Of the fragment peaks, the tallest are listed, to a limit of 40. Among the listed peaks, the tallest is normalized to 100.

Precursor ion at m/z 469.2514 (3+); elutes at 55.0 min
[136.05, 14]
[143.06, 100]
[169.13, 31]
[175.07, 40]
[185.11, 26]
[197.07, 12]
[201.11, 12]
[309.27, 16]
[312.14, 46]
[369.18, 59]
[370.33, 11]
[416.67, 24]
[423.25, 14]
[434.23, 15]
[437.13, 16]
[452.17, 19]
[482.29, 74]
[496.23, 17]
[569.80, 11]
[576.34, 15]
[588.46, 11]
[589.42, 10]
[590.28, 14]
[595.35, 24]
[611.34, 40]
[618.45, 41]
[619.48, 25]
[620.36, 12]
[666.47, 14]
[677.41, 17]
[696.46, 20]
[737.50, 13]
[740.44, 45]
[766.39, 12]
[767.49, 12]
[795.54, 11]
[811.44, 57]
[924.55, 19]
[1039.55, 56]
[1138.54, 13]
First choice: [Carbamidomethyl]-LPVDLAEELGHR 0.85
Elemental formula: C61H100N18O20
Theoretical neutral mass: 1404.7361 Da
Mass error: -2.7 ppm
Matched intensity: 66%
Cleavages seen: 9 of 11
Source protein: Cyclin-dependent kinase inhibitor 2A (CDKN2A, P42771)
Observed mass: 1404.732 Da
Stretches of unproven order: D4-L5, E8-L9
Explained peaks: 143.06 is a1, 175.07 is y1, 185.11 is y3^2, 312.14 is y2, 369.18 is y3, 370.33 is y3+i, 482.29 is y4 or b4, 569.80 is y10^2, 595.35 is b5, 611.34 is y5, 618.45 is y11^2, 666.47 is b6, 740.44 is y6, 795.54 is b7, 811.44 is y7, 924.55 is y8 or b8, 1039.55 is y9, 1138.54 is y10

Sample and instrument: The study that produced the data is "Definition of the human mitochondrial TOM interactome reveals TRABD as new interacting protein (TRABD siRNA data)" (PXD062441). Taxon: Homo sapiens. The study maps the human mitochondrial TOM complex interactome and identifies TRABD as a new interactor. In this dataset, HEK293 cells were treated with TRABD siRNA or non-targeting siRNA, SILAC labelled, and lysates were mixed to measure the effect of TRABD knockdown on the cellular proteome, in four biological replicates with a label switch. The sample: strain: HEK293 Flp-In T-REx; material: whole cell lysate; medium: SILAC DMEM high glucose with 10% dialyzed FBS; time: 72 h after siRNA transfection; silac mix: TRABD siRNA versus non-targeting siRNA. Cleaved with trypsin. Acquisition details: instrument Orbitrap Ascend, fragmentation HCD. The fragment scans are low resolution (about ±0.5 m/z).